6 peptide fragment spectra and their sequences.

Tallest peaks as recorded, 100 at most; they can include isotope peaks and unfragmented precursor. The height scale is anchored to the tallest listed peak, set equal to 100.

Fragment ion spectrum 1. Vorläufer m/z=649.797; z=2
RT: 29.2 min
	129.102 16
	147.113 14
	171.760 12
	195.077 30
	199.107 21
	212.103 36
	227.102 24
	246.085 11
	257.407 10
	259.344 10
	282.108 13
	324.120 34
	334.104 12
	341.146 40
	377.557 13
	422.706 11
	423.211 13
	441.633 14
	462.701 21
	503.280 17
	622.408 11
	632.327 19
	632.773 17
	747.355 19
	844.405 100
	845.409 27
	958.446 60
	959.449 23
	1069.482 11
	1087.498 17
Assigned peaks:
| m/z | ion |
|---|---|
| 147.113 | y1 +K |
| 503.280 | y4 +ENL |
| 632.327 | y5 +E |
| 747.355 | y6 +D |
| 844.405 | y7 +P |
| 422.706 | y7^2+ |
| 958.446 | y8 +N |
| 1087.498 | y9 +E |
| 212.103 | b2 +NP |
| 341.146 | b3 +E |
| 129.102 | y1-18 |
| 1069.482 | y9-18 |
| 195.077 | b2-17 |
| 324.120 | b3-17 |
| 199.107 | internal PE-28 |
| 227.102 | internal PE |
| 845.409 | y7 M+1 |
| 959.449 | y8 M+1 |
Hits:
1. NPENPDEENLK	0.99
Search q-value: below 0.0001
Order taken from the database: N1-P2, E8-L10

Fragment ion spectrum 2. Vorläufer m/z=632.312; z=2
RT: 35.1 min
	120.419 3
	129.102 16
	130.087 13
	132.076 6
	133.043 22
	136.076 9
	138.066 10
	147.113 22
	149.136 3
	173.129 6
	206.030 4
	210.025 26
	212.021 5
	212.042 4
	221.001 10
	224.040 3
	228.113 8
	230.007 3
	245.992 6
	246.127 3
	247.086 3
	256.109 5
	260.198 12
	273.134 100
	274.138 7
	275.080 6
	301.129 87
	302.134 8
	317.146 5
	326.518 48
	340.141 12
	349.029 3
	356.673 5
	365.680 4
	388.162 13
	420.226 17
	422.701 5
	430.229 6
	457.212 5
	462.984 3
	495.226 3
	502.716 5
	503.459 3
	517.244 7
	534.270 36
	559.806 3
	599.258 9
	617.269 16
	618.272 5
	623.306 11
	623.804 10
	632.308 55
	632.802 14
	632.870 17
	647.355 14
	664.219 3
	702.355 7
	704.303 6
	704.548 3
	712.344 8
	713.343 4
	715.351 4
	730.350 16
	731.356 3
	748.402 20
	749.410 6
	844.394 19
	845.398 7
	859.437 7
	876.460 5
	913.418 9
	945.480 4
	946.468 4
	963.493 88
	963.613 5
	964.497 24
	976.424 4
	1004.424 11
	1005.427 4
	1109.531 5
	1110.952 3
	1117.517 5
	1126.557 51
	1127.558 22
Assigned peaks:
| m/z | ion |
|---|---|
| 147.113 | y1 +K |
| 260.198 | y2 +L |
| 420.226 | y3 +C(cam) |
| 534.270 | y4 +N |
| 647.355 | y5 +I |
| 748.402 | y6 +T |
| 876.460 | y7 +Q |
| 963.493 | y8 +S |
| 1126.557 | y9 +Y |
| 301.129 | b2 +HY |
| 388.162 | b3 +S |
| 617.269 | b5 +QT |
| 730.350 | b6 +I |
| 365.680 | b6^2+ |
| 844.394 | b7 +N |
| 422.701 | b7^2+ |
| 1004.424 | b8 +C(cam) |
| 502.716 | b8^2+ |
| 1117.517 | b9 +L |
| 129.102 | y1-18 |
| 130.087 | y1-17 |
| 517.244 | y4-17 |
| 859.437 | y7-17 |
| 945.480 | y8-18 |
| 946.468 | y8-17 |
| 1109.531 | y9-17 |
| 599.258 | b5-18 |
| 712.344 | b6-18 |
| 356.673 | b6-18^2+ |
| 273.134 | a2 |
| 702.355 | a6 |
| 976.424 | a8 |
| 623.306 | p-18^2+ |
| 632.308 | p^2+ |
| 247.086 | internal NC(cam)-28 |
| 275.080 | internal NC(cam) |
| 317.146 | internal SQT |
| 430.229 | internal SQTI |
| 133.043 | C(cam) immonium |
| 136.076 | Y immonium |
| 274.138 | a2 M+1 |
| 302.134 | b2 M+1 |
| 618.272 | b5 M+1 |
| 623.804 | p-18^2+ M+1 |
| 713.343 | b6-18 M+1 |
| 731.356 | b6 M+1 |
| 749.410 | y6 M+1 |
| 845.398 | b7 M+1 |
| 964.497 | y8 M+1 |
| 1005.427 | b8 M+1 |
| 1127.558 | y9 M+1 |
Hits:
1. HYSQTINC(cam)LK	0.99
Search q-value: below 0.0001
Order taken from the database: none

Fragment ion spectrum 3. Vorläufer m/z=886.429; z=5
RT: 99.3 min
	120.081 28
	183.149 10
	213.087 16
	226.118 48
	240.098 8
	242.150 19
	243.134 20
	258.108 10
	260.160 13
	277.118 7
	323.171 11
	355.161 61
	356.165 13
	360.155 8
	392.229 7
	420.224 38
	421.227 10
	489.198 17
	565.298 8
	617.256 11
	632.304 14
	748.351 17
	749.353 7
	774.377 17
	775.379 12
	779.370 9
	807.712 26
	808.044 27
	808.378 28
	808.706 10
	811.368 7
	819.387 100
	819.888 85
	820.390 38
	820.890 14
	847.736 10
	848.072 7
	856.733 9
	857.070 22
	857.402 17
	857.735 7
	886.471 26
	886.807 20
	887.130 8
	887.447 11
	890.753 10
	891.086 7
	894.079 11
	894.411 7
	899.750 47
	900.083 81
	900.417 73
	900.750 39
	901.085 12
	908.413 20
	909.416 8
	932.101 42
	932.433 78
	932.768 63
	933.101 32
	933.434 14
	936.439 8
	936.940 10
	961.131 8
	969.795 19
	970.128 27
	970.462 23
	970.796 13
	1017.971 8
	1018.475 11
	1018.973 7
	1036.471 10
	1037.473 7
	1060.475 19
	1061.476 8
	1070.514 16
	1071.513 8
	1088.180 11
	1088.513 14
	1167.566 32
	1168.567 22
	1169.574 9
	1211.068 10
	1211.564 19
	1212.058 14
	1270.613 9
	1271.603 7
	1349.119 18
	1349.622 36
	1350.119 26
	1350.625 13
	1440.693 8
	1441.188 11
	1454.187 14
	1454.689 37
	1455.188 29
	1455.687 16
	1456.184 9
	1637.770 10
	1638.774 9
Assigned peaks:
| m/z | ion |
|---|---|
| 260.160 | y2 +QL |
| 748.351 | y6 |
| 1070.514 | y9 +PPQ |
| 1167.566 | y10 +P |
| 1637.770 | b14 |
| 819.387 | b14^2+ |
| 936.439 | b16^2+ +PH |
| 1017.971 | b17^2+ +Y |
| 1211.068 | b21^2+ |
| 807.712 | b21^3+ |
| 856.733 | b22^3+ +F |
| 1349.119 | b23^2+ +E |
| 899.750 | b23^3+ |
| 932.101 | b24^3+ +P |
| 1454.187 | b25^2+ +L |
| 969.795 | b25^3+ |
| 242.150 | y2-18 |
| 243.134 | y2-17 |
| 323.171 | internal PPQ |
| 355.161 | internal PQE |
| 360.155 | internal PDF |
| 420.224 | internal PPPQ |
| 489.198 | internal DFEP |
| 565.298 | internal PLPQE |
| 617.256 | internal PDFEQ |
| 632.304 | internal PPPQPD |
| 120.081 | F immonium |
| 356.165 | internal PQE M+1 |
| 421.227 | internal PPPQ M+1 |
| 749.353 | y6 M+1 |
| 808.044 | b21^3+ M+1 |
| 808.378 | b21^3+ M+2 |
| 808.706 | b21^3+ M+3 |
| 819.888 | b14^2+ M+1 |
| 820.390 | b14^2+ M+2 |
| 820.890 | b14^2+ M+3 |
| 857.070 | b22^3+ M+1 |
| 857.402 | b22^3+ M+2 |
| 857.735 | b22^3+ M+3 |
| 900.083 | b23^3+ M+1 |
| 900.417 | b23^3+ M+2 |
| 900.750 | b23^3+ M+3 |
| 932.433 | b24^3+ M+1 |
| 932.768 | b24^3+ M+2 |
| 933.101 | b24^3+ M+3 |
| 936.940 | b16^2+ M+1 |
| 970.128 | b25^3+ M+1 |
| 970.462 | b25^3+ M+2 |
| 970.796 | b25^3+ M+3 |
| 1018.475 | b17^2+ M+1 |
| 1018.973 | b17^2+ M+2 |
| 1071.513 | y9 M+1 |
| 1168.567 | y10 M+1 |
| 1169.574 | y10 M+2 |
| 1211.564 | b21^2+ M+1 |
| 1212.058 | b21^2+ M+2 |
| 1349.622 | b23^2+ M+1 |
| 1350.119 | b23^2+ M+2 |
| 1350.625 | b23^2+ M+3 |
| 1454.689 | b25^2+ M+1 |
| 1455.188 | b25^2+ M+2 |
| 1455.687 | b25^2+ M+3 |
| 1638.774 | b14 M+1 |
Hits:
1. DAYDRPLATPRHEDPHYTLGDFEPLPQEPPPQPDFEQL	0.90
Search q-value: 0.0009
Order taken from the database: D1-D14, P15-H16, T18-D21, P26-E28, P30-Q32, P33-E36, Q37-L38

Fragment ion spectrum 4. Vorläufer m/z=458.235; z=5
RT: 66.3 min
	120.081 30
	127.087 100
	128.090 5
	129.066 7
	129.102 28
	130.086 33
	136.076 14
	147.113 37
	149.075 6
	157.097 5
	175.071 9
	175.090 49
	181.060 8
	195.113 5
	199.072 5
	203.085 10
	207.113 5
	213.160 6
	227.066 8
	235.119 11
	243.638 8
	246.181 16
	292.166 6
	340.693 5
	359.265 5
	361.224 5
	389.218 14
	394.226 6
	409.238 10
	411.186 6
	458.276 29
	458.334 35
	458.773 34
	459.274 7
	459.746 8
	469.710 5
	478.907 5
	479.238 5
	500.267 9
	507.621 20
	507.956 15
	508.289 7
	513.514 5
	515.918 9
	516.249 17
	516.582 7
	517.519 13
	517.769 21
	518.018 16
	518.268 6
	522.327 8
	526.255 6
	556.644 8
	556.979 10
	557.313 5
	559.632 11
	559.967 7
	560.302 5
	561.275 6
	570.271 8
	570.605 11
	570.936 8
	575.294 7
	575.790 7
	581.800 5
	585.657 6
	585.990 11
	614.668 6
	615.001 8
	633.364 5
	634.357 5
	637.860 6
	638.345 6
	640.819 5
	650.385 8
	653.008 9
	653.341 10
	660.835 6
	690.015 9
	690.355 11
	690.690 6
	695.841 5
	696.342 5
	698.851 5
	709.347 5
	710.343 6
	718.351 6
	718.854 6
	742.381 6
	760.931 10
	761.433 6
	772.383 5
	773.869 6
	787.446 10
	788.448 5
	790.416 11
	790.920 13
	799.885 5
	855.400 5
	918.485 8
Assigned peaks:
| m/z | ion |
|---|---|
| 147.113 | y1 +K |
| 246.181 | y2 +V |
| 359.265 | y3 +I |
| 522.327 | y4 +Y |
| 650.385 | y5 +Q |
| 787.446 | y6 +H |
| 394.226 | y6^2+ |
| 918.485 | y7 +M |
| 634.357 | y10^2+ +HLV |
| 760.931 | y12^2+ +PR |
| 507.621 | y12^3+ |
| 556.644 | y13^3+ +F |
| 585.657 | y14^3+ +S |
| 614.668 | y15^3+ +S |
| 653.008 | y16^3+ +D |
| 203.085 | b2 +AM |
| 129.102 | y1-18 |
| 130.086 | y1-17 |
| 633.364 | y5-17 |
| 175.090 | a2 |
| 120.081 | F immonium |
| 136.076 | Y immonium |
| 507.956 | y12^3+ M+1 |
| 508.289 | y12^3+ M+2 |
| 556.979 | y13^3+ M+1 |
| 557.313 | y13^3+ M+2 |
| 585.990 | y14^3+ M+1 |
| 615.001 | y15^3+ M+1 |
| 653.341 | y16^3+ M+1 |
| 761.433 | y12^2+ M+1 |
| 788.448 | y6 M+1 |
Hits:
1. AMQDSSFPRHLVMHQYIVK	0.99
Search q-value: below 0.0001
Order taken from the database: A1-M2, P8-R9, H10-V12

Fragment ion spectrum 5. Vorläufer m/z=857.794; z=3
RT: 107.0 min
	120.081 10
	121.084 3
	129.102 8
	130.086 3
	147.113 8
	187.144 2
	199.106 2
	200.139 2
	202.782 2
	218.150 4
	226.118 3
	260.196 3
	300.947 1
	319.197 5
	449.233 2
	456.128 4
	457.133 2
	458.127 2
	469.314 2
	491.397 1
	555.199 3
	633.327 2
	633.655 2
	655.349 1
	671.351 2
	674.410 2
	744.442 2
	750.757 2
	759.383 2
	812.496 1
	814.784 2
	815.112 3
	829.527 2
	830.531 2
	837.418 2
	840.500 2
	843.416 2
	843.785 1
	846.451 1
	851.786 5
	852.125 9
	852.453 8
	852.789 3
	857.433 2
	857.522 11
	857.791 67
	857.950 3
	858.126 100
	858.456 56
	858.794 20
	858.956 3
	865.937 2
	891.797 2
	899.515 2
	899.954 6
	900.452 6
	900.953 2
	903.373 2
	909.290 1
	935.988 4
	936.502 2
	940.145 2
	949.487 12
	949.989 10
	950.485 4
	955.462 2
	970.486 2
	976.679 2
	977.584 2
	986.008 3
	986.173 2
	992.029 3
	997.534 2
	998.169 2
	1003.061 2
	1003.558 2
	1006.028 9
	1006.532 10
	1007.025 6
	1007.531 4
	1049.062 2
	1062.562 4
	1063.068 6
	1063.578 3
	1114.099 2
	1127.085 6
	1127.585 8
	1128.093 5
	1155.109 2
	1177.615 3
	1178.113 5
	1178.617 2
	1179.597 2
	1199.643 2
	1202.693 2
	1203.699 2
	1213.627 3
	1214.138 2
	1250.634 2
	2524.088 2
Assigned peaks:
| m/z | ion |
|---|---|
| 147.113 | y1 +K |
| 218.150 | y2 +A |
| 319.197 | y3 +T |
| 674.410 | y6 +LLE |
| 899.515 | y16^2+ |
| 903.373 | b8 |
| 843.416 | b15^2+ |
| 899.954 | b16^2+ +L |
| 949.487 | b17^2+ +V |
| 1006.028 | b18^2+ +L |
| 1062.562 | b19^2+ +L |
| 1127.085 | b20^2+ +E |
| 1177.615 | b21^2+ +T |
| 129.102 | y1-18 |
| 130.086 | y1-17 |
| 200.139 | y2-18 |
| 851.786 | p-18^3+ |
| 852.125 | p-17^3+ |
| 857.791 | p^3+ |
| 852.453 | p-17^3+ M+1 |
| 852.789 | p-17^3+ M+2 |
| 858.126 | p^3+ M+1 |
| 858.456 | p^3+ M+2 |
| 858.794 | p^3+ M+3 |
| 900.452 | b16^2+ M+1 |
| 900.953 | b16^2+ M+2 |
| 949.989 | b17^2+ M+1 |
| 950.485 | b17^2+ M+2 |
| 1006.532 | b18^2+ M+1 |
| 1007.025 | b18^2+ M+2 |
| 1007.531 | b18^2+ M+3 |
| 1063.068 | b19^2+ M+1 |
| 1063.578 | b19^2+ M+2 |
| 1127.585 | b20^2+ M+1 |
| 1128.093 | b20^2+ M+2 |
| 1178.113 | b21^2+ M+1 |
| 1178.617 | b21^2+ M+2 |
Hits:
1. ERANSSEELLEREAALVLLETAK	0.90
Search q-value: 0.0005
Order taken from the database: E1-E7, L9-A15

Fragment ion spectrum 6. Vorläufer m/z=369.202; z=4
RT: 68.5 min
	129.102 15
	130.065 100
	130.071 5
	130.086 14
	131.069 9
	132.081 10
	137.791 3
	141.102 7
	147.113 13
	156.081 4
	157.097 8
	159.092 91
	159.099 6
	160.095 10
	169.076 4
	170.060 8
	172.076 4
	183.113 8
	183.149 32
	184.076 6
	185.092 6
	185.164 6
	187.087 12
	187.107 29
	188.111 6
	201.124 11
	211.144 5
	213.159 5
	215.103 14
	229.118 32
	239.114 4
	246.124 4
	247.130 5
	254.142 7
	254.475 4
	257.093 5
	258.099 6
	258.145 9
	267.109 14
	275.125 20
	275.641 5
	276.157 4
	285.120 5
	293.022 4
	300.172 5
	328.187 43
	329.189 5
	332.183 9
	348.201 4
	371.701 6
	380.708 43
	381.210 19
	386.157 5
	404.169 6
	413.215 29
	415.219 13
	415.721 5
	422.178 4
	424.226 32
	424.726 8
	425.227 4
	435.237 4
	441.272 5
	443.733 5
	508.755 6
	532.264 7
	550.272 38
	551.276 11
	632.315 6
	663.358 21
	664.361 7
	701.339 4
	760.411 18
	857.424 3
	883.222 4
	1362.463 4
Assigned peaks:
| m/z | ion |
|---|---|
| 147.113 | y1 +K |
| 276.157 | y2 +E |
| 413.215 | y3 +H |
| 550.272 | y4 +H |
| 275.641 | y4^2+ |
| 663.358 | y5 +I |
| 332.183 | y5^2+ |
| 760.411 | y6 +P |
| 380.708 | y6^2+ |
| 254.142 | y6^3+ |
| 424.226 | y7^2+ +S |
| 229.118 | b2 +LD |
| 328.187 | b3 +V |
| 441.272 | b4 +L |
| 129.102 | y1-18 |
| 130.086 | y1-17 |
| 258.145 | y2-18 |
| 532.264 | y4-18 |
| 371.701 | y6-18^2+ |
| 415.219 | y7-18^2+ |
| 508.755 | y8-17^2+ |
| 201.124 | a2 |
| 157.097 | internal SP-28 |
| 183.149 | internal PI-28 |
| 185.092 | internal SP |
| 185.164 | internal VL-28 |
| 187.107 | internal DV-28 |
| 211.144 | internal PI |
| 213.159 | internal VL |
| 215.103 | internal DV |
| 239.114 | internal HE-28 |
| 247.130 | internal HH-28 |
| 267.109 | internal HE |
| 275.125 | internal HH |
| 300.172 | internal LW |
| 348.201 | internal PIH |
| 386.157 | internal HHE-18 |
| 404.169 | internal HHE |
| 435.237 | internal SPIH |
| 159.092 | W immonium |
| 160.095 | W immonium M+1 |
| 188.111 | internal DV-28 M+1 |
| 254.475 | y6^3+ M+1 |
| 329.189 | b3 M+1 |
| 381.210 | y6^2+ M+1 |
| 415.721 | y7-18^2+ M+1 |
| 424.726 | y7^2+ M+1 |
| 425.227 | y7^2+ M+2 |
| 551.276 | y4 M+1 |
| 664.361 | y5 M+1 |
Hits:
1. LDVLWSPIHHEK	0.99
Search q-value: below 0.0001
Order taken from the database: L1-D2

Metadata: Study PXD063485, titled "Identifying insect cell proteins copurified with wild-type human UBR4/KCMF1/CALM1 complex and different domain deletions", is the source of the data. The sample derives from Trichoplusia ni. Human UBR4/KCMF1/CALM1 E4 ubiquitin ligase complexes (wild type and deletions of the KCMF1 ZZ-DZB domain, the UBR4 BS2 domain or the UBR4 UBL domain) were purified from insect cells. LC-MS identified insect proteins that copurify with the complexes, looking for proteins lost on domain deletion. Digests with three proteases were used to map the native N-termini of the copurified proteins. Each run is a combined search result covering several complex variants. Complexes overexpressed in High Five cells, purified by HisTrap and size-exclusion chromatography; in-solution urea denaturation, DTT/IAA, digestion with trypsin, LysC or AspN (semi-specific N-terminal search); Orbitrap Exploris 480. Conditions of this sample: strain: High Five cells; material: purified recombinant human UBR4/KCMF1/CALM1 complex with copurified insect proteins; extract: HisTrap affinity and size-exclusion purification. The proteins underwent trypsin digestion. Fragmentation by HCD; spectra measured on Orbitrap Exploris 480.